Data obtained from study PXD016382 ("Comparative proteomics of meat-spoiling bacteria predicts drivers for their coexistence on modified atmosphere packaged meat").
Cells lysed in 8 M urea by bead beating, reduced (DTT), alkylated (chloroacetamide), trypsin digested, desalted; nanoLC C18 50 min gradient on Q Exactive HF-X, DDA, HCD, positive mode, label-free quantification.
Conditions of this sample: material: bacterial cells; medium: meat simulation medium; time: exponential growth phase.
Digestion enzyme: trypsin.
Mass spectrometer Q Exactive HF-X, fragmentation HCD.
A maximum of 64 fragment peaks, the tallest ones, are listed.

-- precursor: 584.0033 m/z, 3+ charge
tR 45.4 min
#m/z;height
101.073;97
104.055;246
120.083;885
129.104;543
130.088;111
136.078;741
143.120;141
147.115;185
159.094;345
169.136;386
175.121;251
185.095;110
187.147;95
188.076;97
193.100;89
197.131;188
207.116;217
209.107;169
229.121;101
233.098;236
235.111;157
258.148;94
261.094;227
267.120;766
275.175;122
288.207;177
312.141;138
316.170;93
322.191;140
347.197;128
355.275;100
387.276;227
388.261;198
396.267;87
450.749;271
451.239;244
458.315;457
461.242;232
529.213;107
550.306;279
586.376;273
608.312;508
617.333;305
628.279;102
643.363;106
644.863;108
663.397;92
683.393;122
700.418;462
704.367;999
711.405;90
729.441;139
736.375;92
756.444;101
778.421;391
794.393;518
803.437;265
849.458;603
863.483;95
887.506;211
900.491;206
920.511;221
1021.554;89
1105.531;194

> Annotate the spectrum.
- imm(Q), 101.073
- imm(F), 120.083
- imm(Y), 136.078
- y1, 175.121
- a2, 207.116
- b2, 235.111
- y2, 288.207
- b3-H2O, 316.170
- y3, 387.276
- KPGI internal, 396.267
- y4, 458.315
- y5, 586.376
- y12^2, 644.863
- y6-NH3, 683.393
- y6, 700.418
- b7, 729.441
- y7, 863.483
- b9, 887.506
- y8, 920.511
- y9, 1021.554

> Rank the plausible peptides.
FSVKPGITGYNQAVLR
Chance of being right: 0.99
Other contenders: none